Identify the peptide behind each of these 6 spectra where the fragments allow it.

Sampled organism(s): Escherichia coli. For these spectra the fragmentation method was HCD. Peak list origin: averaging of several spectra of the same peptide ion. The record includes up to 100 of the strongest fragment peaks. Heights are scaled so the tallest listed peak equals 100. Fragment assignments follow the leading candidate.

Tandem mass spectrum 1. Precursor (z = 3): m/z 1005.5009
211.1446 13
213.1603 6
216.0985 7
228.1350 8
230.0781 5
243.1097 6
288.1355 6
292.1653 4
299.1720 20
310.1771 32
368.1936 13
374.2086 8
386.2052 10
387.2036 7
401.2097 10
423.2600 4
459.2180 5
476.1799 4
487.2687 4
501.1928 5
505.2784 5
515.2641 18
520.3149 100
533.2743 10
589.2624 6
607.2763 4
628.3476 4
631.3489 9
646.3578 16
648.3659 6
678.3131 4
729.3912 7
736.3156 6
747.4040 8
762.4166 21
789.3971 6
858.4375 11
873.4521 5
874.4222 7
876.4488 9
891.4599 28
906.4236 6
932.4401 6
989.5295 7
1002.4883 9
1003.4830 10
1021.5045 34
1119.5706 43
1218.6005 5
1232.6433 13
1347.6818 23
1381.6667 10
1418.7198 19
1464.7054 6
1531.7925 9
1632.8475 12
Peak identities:
internal-PL	211.1446
internal-LV	213.1603
internal-QS	216.0985
internal-VQ	228.1350
internal-NQ	243.1097
y2-H2O	292.1653
b3	299.1720
y2	310.1771
b4-H2O	368.1936
internal-PLY	374.2086
b4	386.2052
internal-TLAD	401.2097
y3	423.2600
internal-EENQ	501.1928
a5	505.2784
b5-H2O	515.2641
y4	520.3149
b5	533.2743
b6-H2O	628.3476
y5-NH3	631.3489
b6	646.3578
y5	648.3659
b7-H2O	729.3912
b7	747.4040
y6	762.4166
b8-H2O	858.4375
y7-H2O	873.4521
b8	876.4488
y7	891.4599
b9	989.5295
y8-H2O	1002.4883
y8-NH3	1003.4830
y9	1119.5706
y10	1232.6433
y11	1347.6818
y12	1418.7198
y13	1531.7925
y14	1632.8475
Putative IDs: {"AVQSFLTELDN(deam)YTLADLVEENQPLYK": "near certain, 99%"}
Monoisotopic mass: 3013.4808 Da
Organism: Escherichia coli

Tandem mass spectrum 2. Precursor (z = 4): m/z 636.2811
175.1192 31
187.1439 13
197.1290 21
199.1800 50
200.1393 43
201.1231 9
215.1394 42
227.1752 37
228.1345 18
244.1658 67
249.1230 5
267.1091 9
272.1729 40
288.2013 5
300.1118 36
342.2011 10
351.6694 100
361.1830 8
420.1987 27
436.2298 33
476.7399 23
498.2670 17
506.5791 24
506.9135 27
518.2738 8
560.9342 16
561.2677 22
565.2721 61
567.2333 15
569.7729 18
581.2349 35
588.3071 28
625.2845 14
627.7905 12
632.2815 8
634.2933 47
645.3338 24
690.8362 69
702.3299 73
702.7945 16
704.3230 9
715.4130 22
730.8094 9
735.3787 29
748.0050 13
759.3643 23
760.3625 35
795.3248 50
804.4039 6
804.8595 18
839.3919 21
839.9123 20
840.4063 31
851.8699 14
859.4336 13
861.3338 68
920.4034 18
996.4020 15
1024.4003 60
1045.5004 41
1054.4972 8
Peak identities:
y1	175.1192
y5++	351.6694
y6++	420.1987
y3	436.2298
y7++	476.7399
y12+++	506.5791
y12+++ 13C	506.9135
y13+++	560.9342
y13+++ 13C	561.2677
y4	565.2721
y9++	569.7729
y10-H2O++	625.2845
y10++	634.2933
y11++	690.8362
y5	702.3299
b11++	702.7945
y18+++	748.0050
y12++	759.3643
y6	839.3919
Putative IDs: {"C(pyrocam)R(cit)PGMFEYHLEGEIHHEFNR": "very likely, 95%"}
Monoisotopic mass: 2541.0954 Da
Organism: Escherichia coli

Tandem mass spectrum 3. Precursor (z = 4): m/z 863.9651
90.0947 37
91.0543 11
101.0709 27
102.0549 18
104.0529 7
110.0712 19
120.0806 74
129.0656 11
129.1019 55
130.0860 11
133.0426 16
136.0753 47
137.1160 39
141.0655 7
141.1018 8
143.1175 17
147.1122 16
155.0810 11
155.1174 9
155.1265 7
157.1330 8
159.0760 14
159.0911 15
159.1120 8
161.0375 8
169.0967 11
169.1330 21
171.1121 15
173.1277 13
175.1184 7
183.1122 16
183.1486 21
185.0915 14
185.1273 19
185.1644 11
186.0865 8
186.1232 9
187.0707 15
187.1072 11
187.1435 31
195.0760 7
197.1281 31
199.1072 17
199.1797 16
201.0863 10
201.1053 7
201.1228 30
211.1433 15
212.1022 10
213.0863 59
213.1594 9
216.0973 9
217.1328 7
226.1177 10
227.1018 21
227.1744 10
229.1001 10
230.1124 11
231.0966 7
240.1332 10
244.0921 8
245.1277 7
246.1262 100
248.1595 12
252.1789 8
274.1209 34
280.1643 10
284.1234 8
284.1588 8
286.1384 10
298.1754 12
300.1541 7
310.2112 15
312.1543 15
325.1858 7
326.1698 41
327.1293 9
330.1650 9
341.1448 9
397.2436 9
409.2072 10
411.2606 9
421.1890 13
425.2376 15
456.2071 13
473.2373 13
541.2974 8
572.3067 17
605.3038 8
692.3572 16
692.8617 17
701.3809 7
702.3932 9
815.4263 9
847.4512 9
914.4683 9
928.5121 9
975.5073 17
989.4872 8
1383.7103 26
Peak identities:
imm(Q)	101.0709
imm(E)	102.0549
imm(F)	120.0806
y1-H2O	129.1019
y1-NH3	130.0860
a1	133.0426
imm(Y)	136.0753
y1	147.1122
a2	246.1262
y2	248.1595
b2	274.1209
internal-VET-H2O	312.1543
internal-PDI	326.1698
internal-VET	330.1650
internal-QPD	341.1448
b3	421.1890
internal-PDIV	425.2376
internal-PETQ	456.2071
y11++	692.3572
y11++ 13C	692.8617
b6-H2O	701.3809
y6	815.4263
b7	847.4512
y7	928.5121
b8	975.5073
y11	1383.7103
Putative IDs: {"C(cam)LFGKLQQPDIVETLITLPETQLKEYFTK": "very likely, 90%"}
Monoisotopic mass: 3451.8313 Da
Organism: Escherichia coli

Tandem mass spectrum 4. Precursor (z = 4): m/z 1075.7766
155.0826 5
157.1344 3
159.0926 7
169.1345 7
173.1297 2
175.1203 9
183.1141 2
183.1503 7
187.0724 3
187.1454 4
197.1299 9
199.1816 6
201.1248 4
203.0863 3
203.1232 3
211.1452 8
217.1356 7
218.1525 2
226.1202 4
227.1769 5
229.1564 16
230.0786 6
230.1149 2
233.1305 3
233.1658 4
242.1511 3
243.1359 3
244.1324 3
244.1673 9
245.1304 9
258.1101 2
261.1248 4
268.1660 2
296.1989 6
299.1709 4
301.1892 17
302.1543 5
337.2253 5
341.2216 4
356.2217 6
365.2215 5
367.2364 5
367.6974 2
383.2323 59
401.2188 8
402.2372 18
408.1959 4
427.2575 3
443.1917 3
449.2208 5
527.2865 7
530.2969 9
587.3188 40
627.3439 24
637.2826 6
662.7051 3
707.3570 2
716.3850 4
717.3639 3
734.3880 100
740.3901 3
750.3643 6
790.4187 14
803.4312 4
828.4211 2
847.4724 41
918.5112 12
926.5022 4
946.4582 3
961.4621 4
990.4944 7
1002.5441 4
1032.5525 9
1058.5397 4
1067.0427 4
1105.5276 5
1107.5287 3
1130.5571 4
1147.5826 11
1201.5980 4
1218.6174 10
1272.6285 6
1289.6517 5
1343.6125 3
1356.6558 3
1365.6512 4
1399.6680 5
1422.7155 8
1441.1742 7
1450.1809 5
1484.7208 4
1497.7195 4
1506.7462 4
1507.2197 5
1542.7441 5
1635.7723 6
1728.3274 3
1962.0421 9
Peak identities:
internal-GP	155.0826
internal-PV-CO	169.1345
internal-SI-CO	173.1297
internal-SI-H2O	183.1141
internal-AD	187.0724
internal-PV	197.1299
internal-SI	201.1248
internal-DN	230.0786
internal-QT	230.1149
y2	244.1673
internal-AAD	258.1101
internal-PVV	296.1989
internal-NAI	299.1709
y3	301.1892
internal-PVVA	367.2364
y7++	367.6974
y4	402.2372
y5	530.2969
y6	587.3188
y7-NH3	717.3639
y7	734.3880
y8	847.4724
y9	918.5112
y10	1032.5525
y11-NH3	1130.5571
y11	1147.5826
y12-NH3	1201.5980
y12	1218.6174
b12-NH3	1272.6285
b12	1289.6517
b27-NH3++	1441.1742
b28-NH3++	1497.7195
Putative IDs: {"C(cam)PKPVVAM(ox)VAGYSIGGGHVLHMMC(cam)DLTIAADNAIFGQTGPK": "long shot, 35%", "C(cam)PKPVVAMVAGYSIGGGHVLHM(ox)MC(cam)DLTIAADNAIFGQTGPK": "long shot, 30%", "C(cam)PKPVVAMVAGYSIGGGHVLHMM(ox)C(cam)DLTIAADNAIFGQTGPK": "long shot, 25%"}
Too few site-determining ions to place the modification firmly.
Organism: Escherichia coli

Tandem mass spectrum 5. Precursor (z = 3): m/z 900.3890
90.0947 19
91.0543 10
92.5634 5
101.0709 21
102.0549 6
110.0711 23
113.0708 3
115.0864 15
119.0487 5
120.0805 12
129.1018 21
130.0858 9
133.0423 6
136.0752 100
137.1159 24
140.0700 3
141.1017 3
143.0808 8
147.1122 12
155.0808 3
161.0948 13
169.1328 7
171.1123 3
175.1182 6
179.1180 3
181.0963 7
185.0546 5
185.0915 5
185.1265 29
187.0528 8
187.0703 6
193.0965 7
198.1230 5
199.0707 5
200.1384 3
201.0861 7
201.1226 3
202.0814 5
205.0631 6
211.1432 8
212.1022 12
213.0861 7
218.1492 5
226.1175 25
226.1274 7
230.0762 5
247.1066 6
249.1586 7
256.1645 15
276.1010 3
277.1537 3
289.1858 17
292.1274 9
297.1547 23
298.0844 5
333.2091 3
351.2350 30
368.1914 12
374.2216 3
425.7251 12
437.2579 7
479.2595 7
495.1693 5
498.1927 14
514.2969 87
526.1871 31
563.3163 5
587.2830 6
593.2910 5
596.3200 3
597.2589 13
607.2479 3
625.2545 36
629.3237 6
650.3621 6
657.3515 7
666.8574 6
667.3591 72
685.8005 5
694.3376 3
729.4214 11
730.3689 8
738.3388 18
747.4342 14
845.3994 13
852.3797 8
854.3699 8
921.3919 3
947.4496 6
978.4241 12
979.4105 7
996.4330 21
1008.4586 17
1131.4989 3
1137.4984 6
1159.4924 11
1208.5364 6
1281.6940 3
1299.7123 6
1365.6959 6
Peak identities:
imm(Q)	101.0709
imm(E)	102.0549
imm(H)	110.0711
y1-H2O	129.1018
y1-NH3	130.0858
imm(Y)	136.0752
y1	147.1122
y2-H2O	200.1384
y2-NH3	201.1226
y2	218.1492
internal-TCA	276.1010
y3	289.1858
internal-PQA	297.1547
internal-PQAA	368.1914
internal-YDTD	495.1693
a5	498.1927
y5	514.2969
b5	526.1871
a6	597.2589
b6-H2O	607.2479
b6	625.2545
y6	629.3237
b13-H2O++	685.8005
y7	730.3689
b7	738.3388
y8	845.3994
b8	852.3797
b10-H2O	978.4241
b10-NH3	979.4105
b10	996.4330
y9	1008.4586
a11	1131.4989
y10	1137.4984
b11	1159.4924
y11	1208.5364
Putative IDs: {"DDTGHVINSGYQTCAEYDTDPQAAK": "near certain, 99%"}
Monoisotopic mass: 2698.1453 Da
Organism: Escherichia coli

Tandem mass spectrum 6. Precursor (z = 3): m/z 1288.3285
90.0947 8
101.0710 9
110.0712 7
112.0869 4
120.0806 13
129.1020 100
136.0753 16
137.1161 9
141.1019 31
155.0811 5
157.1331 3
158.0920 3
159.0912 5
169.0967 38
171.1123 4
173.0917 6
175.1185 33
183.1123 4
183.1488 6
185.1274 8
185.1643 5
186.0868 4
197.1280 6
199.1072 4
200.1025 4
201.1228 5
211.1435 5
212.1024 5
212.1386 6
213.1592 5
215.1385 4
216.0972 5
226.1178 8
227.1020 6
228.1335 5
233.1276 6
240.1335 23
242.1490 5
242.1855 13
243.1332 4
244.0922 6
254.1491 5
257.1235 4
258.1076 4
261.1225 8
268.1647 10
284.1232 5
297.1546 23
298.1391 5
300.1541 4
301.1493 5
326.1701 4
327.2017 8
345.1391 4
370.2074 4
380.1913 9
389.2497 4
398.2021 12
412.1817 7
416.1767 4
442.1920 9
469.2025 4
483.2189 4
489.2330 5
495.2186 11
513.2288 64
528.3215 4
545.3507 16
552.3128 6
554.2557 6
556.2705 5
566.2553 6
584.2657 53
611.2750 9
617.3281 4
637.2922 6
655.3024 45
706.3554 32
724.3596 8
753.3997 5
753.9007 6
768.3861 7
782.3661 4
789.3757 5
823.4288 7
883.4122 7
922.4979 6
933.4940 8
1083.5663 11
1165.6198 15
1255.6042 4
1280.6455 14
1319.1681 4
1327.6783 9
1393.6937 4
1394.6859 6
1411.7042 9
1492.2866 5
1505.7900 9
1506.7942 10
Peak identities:
imm(Q)	101.0710
imm(R-NH3)	112.0869
imm(Y)	136.0753
b2-H2O	155.0811
y1-NH3	158.0920
b2	173.0917
y1	175.1185
b3-H2O	268.1647
y4	554.2557
y5	611.2750
y6-H2O	706.3554
y6	724.3596
y14++	753.3997
y14++ 13C	753.9007
y7	823.4288
y8	922.4979
y11	1165.6198
y12	1280.6455
y14	1505.7900
y14 13C	1506.7942
Putative IDs: {"ATLKPEGQAALDQLYSQLSN(deam)LDPKDGSVVVLGYTDR": "very likely, 90%"}
Monoisotopic mass: 3861.9636 Da
Organism: Escherichia coli